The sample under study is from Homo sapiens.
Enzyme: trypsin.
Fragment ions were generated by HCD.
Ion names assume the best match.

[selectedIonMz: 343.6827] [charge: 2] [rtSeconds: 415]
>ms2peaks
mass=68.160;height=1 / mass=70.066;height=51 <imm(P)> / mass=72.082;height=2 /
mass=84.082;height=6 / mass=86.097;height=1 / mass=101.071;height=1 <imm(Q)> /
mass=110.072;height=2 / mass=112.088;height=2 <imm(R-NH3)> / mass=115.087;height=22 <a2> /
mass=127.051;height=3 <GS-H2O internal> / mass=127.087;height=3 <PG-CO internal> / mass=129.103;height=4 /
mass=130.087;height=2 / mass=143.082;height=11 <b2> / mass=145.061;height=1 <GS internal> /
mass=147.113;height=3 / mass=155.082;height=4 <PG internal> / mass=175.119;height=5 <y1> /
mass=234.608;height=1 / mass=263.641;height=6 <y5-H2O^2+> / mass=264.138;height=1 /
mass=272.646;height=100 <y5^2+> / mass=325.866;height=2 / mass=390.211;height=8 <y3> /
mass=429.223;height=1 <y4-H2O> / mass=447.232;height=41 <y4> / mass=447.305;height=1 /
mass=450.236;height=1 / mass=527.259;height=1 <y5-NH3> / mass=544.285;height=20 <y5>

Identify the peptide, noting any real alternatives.
AAPGSQR (very likely, 90%)